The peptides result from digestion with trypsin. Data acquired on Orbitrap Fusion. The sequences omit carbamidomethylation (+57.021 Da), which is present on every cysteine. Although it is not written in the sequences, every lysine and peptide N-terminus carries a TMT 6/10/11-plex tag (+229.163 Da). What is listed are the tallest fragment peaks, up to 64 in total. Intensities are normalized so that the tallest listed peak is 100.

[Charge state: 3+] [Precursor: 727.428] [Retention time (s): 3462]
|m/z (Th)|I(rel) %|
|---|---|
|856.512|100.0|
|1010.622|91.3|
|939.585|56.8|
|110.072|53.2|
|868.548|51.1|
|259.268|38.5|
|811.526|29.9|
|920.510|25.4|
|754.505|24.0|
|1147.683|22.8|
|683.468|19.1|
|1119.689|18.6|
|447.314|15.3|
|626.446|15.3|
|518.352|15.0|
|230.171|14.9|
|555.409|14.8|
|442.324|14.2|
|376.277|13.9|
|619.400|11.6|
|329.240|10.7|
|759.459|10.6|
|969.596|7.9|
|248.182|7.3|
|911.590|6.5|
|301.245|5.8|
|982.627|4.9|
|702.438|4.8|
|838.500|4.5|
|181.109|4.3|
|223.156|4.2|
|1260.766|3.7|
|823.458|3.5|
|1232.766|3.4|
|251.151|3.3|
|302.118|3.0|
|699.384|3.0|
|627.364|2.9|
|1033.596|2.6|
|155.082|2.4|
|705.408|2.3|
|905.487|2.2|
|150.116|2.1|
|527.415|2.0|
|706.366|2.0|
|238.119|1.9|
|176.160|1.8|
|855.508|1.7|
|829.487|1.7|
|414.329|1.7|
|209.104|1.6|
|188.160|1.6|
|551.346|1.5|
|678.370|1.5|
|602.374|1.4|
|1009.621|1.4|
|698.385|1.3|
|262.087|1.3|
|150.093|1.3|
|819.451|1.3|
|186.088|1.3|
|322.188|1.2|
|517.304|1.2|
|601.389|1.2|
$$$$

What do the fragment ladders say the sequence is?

The precursor's neutral mass is 2179.262 Da, given m/z 727.428 and charge 3+.

y-ion series, C-terminus onward, starting at 19.018 (water plus a proton):
y1 376.277: +357.259 = K(+229.16)
y2 447.314: +71.037 = A
y3 518.352: +71.038 = A
y4 619.400: +101.048 = T
y6 823.458: +204.058 = perhaps G + M(+15.99) (order unknown)
y7 920.510: +97.052 = P
y8 1033.596: +113.086 = L/I
MH+ exceeds the last y ion by 1146.67, corresponding to a stretch that the mass alone does not identify

From the N-terminus, the b series, with one proton (1.007) as its origin:
b1 329.240: +328.233 = V with the terminal +229.16
b2 442.324: +113.084 = L/I
b3 555.409: +113.085 = L/I
b4 626.446: +71.037 = A
b5 683.468: +57.022 = G
b6 754.505: +71.037 = A
b7 811.526: +57.021 = G
b8 868.548: +57.022 = G
b9 939.585: +71.037 = A
b10 1010.622: +71.037 = A
b11 1147.683: +137.061 = H
b12 1260.766: +113.083 = L/I

That gives VLLAGAGGAAHLP[204.058 Da]TAAK; these steps do not settle the rest. Mass does not tell L from I, so L stands for either.

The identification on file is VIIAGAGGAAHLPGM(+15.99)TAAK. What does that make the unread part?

GM(+15.99) weighs 204.057, for the gap of 204.058.
The peptide's calculated mass is 2179.255 Da.

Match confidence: secure
Annotation: 110.072 H immonium | 155.082 internal-PG | 181.109 internal-AH-CO | 186.088 internal-GAG | 209.104 internal-AH | 223.156 internal-HL-CO | 230.171 whole tag | 251.151 internal-HL | 301.245 a1+ | 302.118 internal-PGM(+15.99) | 322.188 internal-AHL | 329.240 b1+ | 376.277 y1+ | 414.329 a2+ | 442.324 b2+ | 447.314 y2+ | 517.304 y8++ | 518.352 y3+ | 527.415 a3+ | 555.409 b3+ | 601.389 y4-H2O+ | 602.374 y4-NH3+ | 619.400 y4+ | 626.446 b4+ | 683.468 b5+ | 702.438 y5-CH4SO+ | 754.505 b6+ | 759.459 y6-CH4SO+ | 811.526 b7+ | 823.458 y6+ | 856.512 y7-CH4SO+ | 868.548 b8+ | 911.590 a9+ | 920.510 y7+ | 939.585 b9+ | 969.596 y8-CH4SO+ | 982.627 a10+ | 1010.622 b10+ | 1033.596 y8+ | 1119.689 a11+ | 1147.683 b11+ | 1232.766 a12+ | 1260.766 b12+